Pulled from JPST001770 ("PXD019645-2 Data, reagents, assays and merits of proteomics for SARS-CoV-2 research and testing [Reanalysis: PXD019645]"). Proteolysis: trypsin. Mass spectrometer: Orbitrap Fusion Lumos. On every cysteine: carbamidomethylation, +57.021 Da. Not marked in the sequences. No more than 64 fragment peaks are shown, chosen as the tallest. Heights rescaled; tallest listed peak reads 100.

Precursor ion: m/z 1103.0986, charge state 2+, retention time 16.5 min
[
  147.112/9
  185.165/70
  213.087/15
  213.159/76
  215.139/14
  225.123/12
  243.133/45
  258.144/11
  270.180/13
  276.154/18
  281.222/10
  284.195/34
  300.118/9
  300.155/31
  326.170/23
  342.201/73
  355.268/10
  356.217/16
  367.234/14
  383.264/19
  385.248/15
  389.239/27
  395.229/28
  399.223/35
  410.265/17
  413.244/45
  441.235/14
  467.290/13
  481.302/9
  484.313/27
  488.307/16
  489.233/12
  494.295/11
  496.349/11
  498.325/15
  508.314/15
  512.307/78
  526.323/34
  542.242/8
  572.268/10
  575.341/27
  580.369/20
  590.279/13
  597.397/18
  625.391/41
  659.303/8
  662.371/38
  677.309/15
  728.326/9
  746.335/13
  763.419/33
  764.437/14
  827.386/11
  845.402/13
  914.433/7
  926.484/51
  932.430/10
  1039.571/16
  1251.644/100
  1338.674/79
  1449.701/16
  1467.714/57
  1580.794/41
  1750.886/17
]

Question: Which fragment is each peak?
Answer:
1251.64,y11
1338.67,y12
512.31,b5
213.16,b2
342.20,b3
185.17,a2
1467.71,y13
926.48,y8
243.13,int. IE
625.39,b6
1580.79,y14
662.37,y6
284.20,int. LGL
763.42,y7
300.16,int. ELG
575.34,y5
484.31,a5
389.24,y3
326.17,int. PDI
597.40,a6
276.15,y2
1449.70,y13-H2O
356.22,int. IEL
488.31,y4
1039.57,y9
677.31,int. PDIYTS
213.09,int. PD
215.14,int. IE-CO
590.28,int. PDIYT
225.12,int. IE-H2O
489.23,int. PDIY
258.14,y2-H2O
494.30,b5-H2O
147.11,y1
300.12,int. SPD

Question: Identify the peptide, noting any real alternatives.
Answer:
- VIELGLLESPDIYTSSVLEK - 99%

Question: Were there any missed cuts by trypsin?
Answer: None.